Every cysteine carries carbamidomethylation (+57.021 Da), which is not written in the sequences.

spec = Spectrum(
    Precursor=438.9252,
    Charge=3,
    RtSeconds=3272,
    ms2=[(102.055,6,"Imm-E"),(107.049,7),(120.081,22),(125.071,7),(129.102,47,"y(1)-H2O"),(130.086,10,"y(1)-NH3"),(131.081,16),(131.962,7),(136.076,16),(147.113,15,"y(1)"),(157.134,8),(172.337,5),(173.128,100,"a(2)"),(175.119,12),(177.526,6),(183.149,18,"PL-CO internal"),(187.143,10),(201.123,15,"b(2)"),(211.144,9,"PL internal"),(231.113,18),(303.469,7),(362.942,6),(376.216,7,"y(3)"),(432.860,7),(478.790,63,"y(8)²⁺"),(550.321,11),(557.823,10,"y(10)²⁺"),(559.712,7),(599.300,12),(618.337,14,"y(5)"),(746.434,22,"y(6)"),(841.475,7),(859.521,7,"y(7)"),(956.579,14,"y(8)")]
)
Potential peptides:
  SISAPLKLETQK 0.99
Mods: none; Precursor error: -1.3 ppm; Backbone bonds with an ion: 7 of 11; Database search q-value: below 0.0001; Species: Bacillus atrophaeus; Order not fixed by the main ion series: S1-I2, S3-A4, L8-E9, T10-Q11

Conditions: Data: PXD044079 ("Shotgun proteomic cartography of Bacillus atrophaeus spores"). Source species: Bacillus atrophaeus ATCC 9372. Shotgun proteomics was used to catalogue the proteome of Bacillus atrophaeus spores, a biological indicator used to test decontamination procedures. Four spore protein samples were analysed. Spore proteins briefly migrated on SDS-PAGE, excised as a single band, trypsin digested, and analysed by LC-MS/MS on a Q Exactive HF. Experimental condition: strain: ATCC 9372; material: spores; extract: SDS-PAGE single band, trypsin digest. Proteins were proteolysed with trypsin. The instrument used was Q Exactive HF.